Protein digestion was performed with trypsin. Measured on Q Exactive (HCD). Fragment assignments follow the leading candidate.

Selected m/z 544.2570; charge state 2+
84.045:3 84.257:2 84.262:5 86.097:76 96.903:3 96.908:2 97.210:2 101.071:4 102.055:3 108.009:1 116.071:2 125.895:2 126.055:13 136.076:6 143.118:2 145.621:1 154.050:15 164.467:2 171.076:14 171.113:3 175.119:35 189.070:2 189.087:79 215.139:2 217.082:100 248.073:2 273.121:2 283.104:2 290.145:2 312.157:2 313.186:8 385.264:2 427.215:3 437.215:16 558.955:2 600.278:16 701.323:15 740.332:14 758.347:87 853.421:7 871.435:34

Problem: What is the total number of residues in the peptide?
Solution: Number of residues: 9.

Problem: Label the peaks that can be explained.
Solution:
175.119 y1
290.145 y2
437.215 y3
600.278 y4
701.323 y5
758.347 y6
871.435 y7
217.082 b2
273.121 y2-NH3
740.332 y6-H2O
853.421 y7-H2O
427.215 y7-H2O++
312.157 b3-H2O
189.087 a2
143.118 int IG-CO
171.113 int IG
84.045 Imm-E-H2O
86.097 Imm-L/I
102.055 Imm-E
136.076 Imm-Y

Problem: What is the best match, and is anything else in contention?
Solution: SEIGTYFDR, probability 0.99

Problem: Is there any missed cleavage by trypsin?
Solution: Missed cleavages: none.